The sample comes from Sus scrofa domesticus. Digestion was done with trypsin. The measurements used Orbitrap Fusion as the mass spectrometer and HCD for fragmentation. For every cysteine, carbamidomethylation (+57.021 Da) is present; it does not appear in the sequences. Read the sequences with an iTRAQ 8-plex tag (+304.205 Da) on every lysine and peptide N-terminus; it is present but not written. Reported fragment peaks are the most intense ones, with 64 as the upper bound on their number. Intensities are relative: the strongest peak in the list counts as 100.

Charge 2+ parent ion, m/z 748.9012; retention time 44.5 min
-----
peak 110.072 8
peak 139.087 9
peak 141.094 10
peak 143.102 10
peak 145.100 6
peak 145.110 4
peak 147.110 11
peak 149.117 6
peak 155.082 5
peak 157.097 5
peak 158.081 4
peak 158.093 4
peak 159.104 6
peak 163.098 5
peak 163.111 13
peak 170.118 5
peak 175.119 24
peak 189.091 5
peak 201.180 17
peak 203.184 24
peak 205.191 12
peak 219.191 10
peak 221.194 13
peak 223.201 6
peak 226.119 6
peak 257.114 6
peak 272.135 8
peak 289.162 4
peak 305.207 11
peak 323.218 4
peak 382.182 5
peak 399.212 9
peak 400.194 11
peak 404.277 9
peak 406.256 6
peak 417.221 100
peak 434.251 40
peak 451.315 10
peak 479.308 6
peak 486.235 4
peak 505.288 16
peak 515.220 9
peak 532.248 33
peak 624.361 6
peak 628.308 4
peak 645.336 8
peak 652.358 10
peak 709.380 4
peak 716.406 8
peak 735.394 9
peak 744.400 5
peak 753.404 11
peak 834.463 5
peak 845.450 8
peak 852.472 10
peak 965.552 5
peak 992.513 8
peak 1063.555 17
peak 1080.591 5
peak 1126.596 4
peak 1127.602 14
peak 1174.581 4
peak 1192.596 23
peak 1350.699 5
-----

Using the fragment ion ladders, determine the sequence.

Precursor at m/z 748.9012 and 2+, hence neutral mass 1495.788 Da.

From a start of water plus a proton (19.018), the y ions read from the C-terminal end:
y1 175.119: +156.101 = R
y2 289.162: +114.043 = N
y3 417.221: +128.059 = Q
y4 532.248: +115.027 = D
y5 645.336: +113.088 = L/I
y6 744.400: +99.064 = V
y7 845.450: +101.050 = T
y8 992.513: +147.063 = F
y9 1063.555: +71.042 = A
Mass difference, last y ion to MH+: 433.24 = E with the terminal +304.21

b ions read from the N-terminal end; the starting point is a proton (1.007):
b1 434.251: +433.244 = E with the terminal +304.21
b2 505.288: +71.037 = A
b3 652.358: +147.070 = F
b4 753.404: +101.046 = T
b5 852.472: +99.068 = V
b6 965.552: +113.080 = L/I
b7 1080.591: +115.039 = D
Gap from the last b ion to MH+ - H2O: 398.19 = a gap (residues unknown)

The match is the peptide EAFTVIDQNR. Its calculated mass is 1495.794 Da. Caveat: nothing in these steps tells L from I.

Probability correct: 0.99
Annotated peaks:
158.093 → y1-NH3
175.119 → y1
272.135 → y2-NH3
289.162 → y2
399.212 → y3-H2O
400.194 → y3-NH3
406.256 → a1
417.221 → y3
434.251 → b1
505.288 → b2
515.220 → y4-NH3
532.248 → y4
624.361 → a3
628.308 → y5-NH3
645.336 → y5
652.358 → b3
735.394 → b4-H2O
744.400 → y6
753.404 → b4
834.463 → b5-H2O
845.450 → y7
852.472 → b5
965.552 → b6
992.513 → y8
1063.555 → y9
1080.591 → b7